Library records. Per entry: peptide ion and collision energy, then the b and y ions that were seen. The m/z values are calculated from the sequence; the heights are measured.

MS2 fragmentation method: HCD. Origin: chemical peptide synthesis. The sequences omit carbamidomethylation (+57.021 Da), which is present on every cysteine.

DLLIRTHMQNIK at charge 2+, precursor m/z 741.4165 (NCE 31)
147.113 = 10% "y1"
229.118 = 13% "b2"
260.197 = 9% "y2"
342.202 = 10% "b3"
374.240 = 13% "y3"
425.251 = 6% "b7²⁺"
490.771 = 5% "b8²⁺"
502.298 = 7% "y4"
514.277 = 1% "y8²⁺"
554.800 = 26% "b9²⁺"
570.819 = 2% "y9²⁺"
611.388 = 6% "b5"
611.822 = 100% "b10²⁺"
627.361 = 7% "y10²⁺"
633.339 = 9% "y5"
668.364 = 30% "b11²⁺"
683.903 = 24% "y11²⁺"
712.435 = 5% "b6"
770.398 = 3% "y6"
849.494 = 19% "b7"
871.445 = 4% "y7"
980.535 = 16% "b8"
1027.547 = 4% "y8"
1108.593 = 12% "b9"
1140.631 = 4% "y9"
1222.636 = 9% "b10"
1253.715 = 2% "y10"
1335.720 = 3% "b11"

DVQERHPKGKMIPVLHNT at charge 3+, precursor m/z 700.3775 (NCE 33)
120.066 = 7% "y1"
215.103 = 7% "b2"
234.108 = 13% "y2"
343.161 = 4% "b3"
371.167 = 65% "y3"
383.186 = 4% "b6²⁺"
472.204 = 2% "b4"
484.251 = 13% "y4"
495.759 = 39% "b8²⁺"
524.270 = 13% "b9²⁺"
588.318 = 28% "b10²⁺"
619.358 = 2% "y11²⁺"
628.305 = 30% "b5"
653.838 = 24% "b11²⁺"
667.884 = 13% "y12²⁺"
680.373 = 65% "y6"
710.380 = 89% "b12²⁺"
736.414 = 4% "y13²⁺"
758.906 = 7% "b13²⁺"
765.364 = 85% "b6"
793.457 = 11% "y7"
808.440 = 46% "b14²⁺"
814.464 = 4% "y14²⁺"
864.983 = 100% "b15²⁺"
878.986 = 4% "y15²⁺"
924.497 = 9% "y8"
933.512 = 17% "b16²⁺"
943.015 = 4% "y16²⁺"
990.512 = 13% "b8"
1109.614 = 13% "y10"

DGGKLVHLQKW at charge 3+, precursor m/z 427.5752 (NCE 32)
173.056 = 51% "b2"
205.097 = 85% "y1"
230.077 = 7% "b3"
231.129 = 5% "y3²⁺"
287.671 = 15% "y4²⁺"
333.192 = 100% "y2"
354.195 = 76% "b7²⁺"
356.200 = 78% "y5²⁺"
358.172 = 37% "b4"
405.735 = 27% "y6²⁺"
410.737 = 15% "b8²⁺"
461.251 = 34% "y3"
462.277 = 61% "y7²⁺"
471.256 = 49% "b5"
474.767 = 27% "b9²⁺"
526.324 = 15% "y8²⁺"
538.814 = 29% "b10²⁺"
554.835 = 37% "y9²⁺"
570.325 = 59% "b6"
574.335 = 54% "y4"
583.346 = 41% "y10²⁺"
707.383 = 32% "b7"
711.394 = 29% "y5"
810.462 = 10% "y6"
820.468 = 15% "b8"
923.546 = 7% "y7"
948.526 = 5% "b9"

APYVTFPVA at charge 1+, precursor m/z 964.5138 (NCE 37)
169.097 = 93% "b2"
189.123 = 11% "y2"
286.176 = 69% "y3"
332.160 = 100% "b3"
431.229 = 34% "b4"
433.245 = 15% "y4"
532.277 = 15% "b5"
679.345 = 4% "b6"

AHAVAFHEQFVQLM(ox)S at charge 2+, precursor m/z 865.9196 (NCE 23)
209.103 = 21% "b2"
253.085 = 46% "y2"
280.140 = 16% "b3"
366.169 = 51% "y3"
379.209 = 11% "b4"
450.246 = 7% "b5"
494.228 = 33% "y4"
496.241 = 2% "b9²⁺"
569.775 = 11% "b10²⁺"
593.296 = 10% "y5"
597.314 = 7% "b6"
619.309 = 17% "b11²⁺"
683.339 = 100% "b12²⁺"
734.373 = 5% "b7"
739.881 = 75% "b13²⁺"
813.398 = 68% "b14²⁺"
830.401 = 2% "y14²⁺"
863.416 = 7% "b8"
991.474 = 15% "b9"
1134.525 = 4% "y9"
1138.543 = 20% "b10"
1237.611 = 53% "b11"
1281.593 = 4% "y10"
1352.630 = 5% "y11"
1365.670 = 35% "b12"
1451.699 = 2% "y12"
1478.754 = 16% "b13"
1522.736 = 5% "y13"

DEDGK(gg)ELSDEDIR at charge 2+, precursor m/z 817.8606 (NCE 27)
175.119 = 10% "y1"
245.077 = 9% "b2"
288.203 = 68% "y2"
360.104 = 7% "b3"
403.230 = 10% "y3"
417.125 = 4% "b4"
532.273 = 16% "y4"
609.802 = 14% "y9²⁺"
638.312 = 24% "y10²⁺"
647.299 = 20% "y5"
659.263 = 23% "b5"
674.263 = 4% "b11²⁺"
695.826 = 28% "y11²⁺"
734.332 = 80% "y6"
760.347 = 6% "y12²⁺"
788.306 = 15% "b6"
847.416 = 70% "y7"
901.390 = 18% "b7"
976.458 = 100% "y8"
988.422 = 7% "b8"
1103.449 = 7% "b9"
1218.596 = 8% "y9"
1232.491 = 4% "b10"
1275.618 = 11% "y10"
1347.518 = 12% "b11"
1390.645 = 8% "y11"
1460.602 = 3% "b12"